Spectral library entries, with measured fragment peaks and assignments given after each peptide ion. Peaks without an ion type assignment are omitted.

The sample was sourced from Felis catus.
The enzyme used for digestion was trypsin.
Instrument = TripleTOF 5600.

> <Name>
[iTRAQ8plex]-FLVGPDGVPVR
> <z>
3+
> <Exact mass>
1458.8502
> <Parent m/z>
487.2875
mz;INTENSITY;Ion
127.087;11.5;int(GP-CO)
155.081;6.0;int(GP)
158.093;4.2;y_1-NH3
169.134;12.8;int(VP-CO)
175.119;23.9;y_1
185.091;4.0;int(PD-CO)
197.129;10.8;int(VP)
213.087;9.9;int(PD)
257.161;6.8;y_2-NH3
270.108;15.8;int(GPD)
305.210;14.7;cleaved tag
327.130;4.1;int(GPDG)
354.215;32.0;y_3-NH3
371.241;40.4;y_3
424.282;22.4;a_1
452.278;100.0;b_1
470.308;5.4;y_4
527.329;58.0;y_5
537.366;15.9;a_2
565.363;52.3;b_2
642.352;37.7;y_6
739.410;3.5;y_7
796.425;22.6;y_8
How sure: very strong, 99%

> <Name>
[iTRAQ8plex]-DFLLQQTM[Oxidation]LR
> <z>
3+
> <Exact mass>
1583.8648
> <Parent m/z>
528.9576
mz;INTENSITY;Ion
158.091;16.9;y_1-NH3
175.119;56.0;y_1
305.211;16.8;cleaved tag
420.232;100.0;b_1
536.282;15.3;y_4
539.322;41.1;a_2
567.305;76.6;b_2
652.404;14.9;a_3
680.393;24.6;b_3
728.406;27.4;y_6-CH4SO
841.485;17.2;y_7-CH4SO
How sure: very strong, 99%

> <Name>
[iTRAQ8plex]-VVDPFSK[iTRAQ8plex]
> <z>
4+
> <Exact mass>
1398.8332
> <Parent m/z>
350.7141
mz;INTENSITY;Ion
376.292;10.1;a_1
404.277;100.0;b_1
451.315;27.9;y_1
503.349;10.9;b_2
538.349;49.7;y_2
618.384;18.1;b_3
685.421;16.1;y_3
How sure: very strong, 99%

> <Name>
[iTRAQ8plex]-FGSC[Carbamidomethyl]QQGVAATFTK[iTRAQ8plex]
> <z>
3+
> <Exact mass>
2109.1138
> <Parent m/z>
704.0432
mz;INTENSITY;Ion
305.211;50.6;cleaved tag
451.317;68.7;y_1
452.276;75.1;b_1
509.297;45.9;b_2
552.362;83.5;y_2
596.333;38.3;b_3
699.430;49.5;y_3
756.360;35.2;b_4
800.479;26.7;y_4
871.512;26.6;y_5
884.438;35.5;b_5
942.533;25.8;y_6
1012.457;22.7;b_6
1069.487;100.0;b_7
How sure: very strong, 99%

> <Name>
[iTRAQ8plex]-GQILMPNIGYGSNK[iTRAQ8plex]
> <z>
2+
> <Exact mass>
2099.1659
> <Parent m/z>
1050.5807
mz;INTENSITY;Ion
305.212;26.8;cleaved tag
362.232;16.0;b_1
451.314;59.9;y_1
490.291;90.6;b_2
603.374;70.6;b_3
716.450;100.0;b_4
847.511;82.9;b_5
1156.631;14.2;y_8
1171.679;15.9;b_8
1253.662;81.0;y_9
How sure: very strong, 99%

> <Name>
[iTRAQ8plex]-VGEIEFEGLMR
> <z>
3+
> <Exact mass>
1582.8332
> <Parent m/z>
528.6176
mz;INTENSITY;Ion
102.054;14.7;imm E
175.117;66.3;y_1
289.130;34.3;y_2-NH3
376.285;15.8;a_1
404.278;53.4;b_1
459.235;12.8;y_4-NH3
461.294;25.6;b_2
476.268;31.8;y_4
562.340;25.6;a_3
590.342;100.0;b_3
605.309;36.9;y_5
703.431;15.7;b_4
734.365;20.7;y_6-H2O
863.422;20.7;y_7-H2O
881.418;19.8;y_7
How sure: very strong, 99%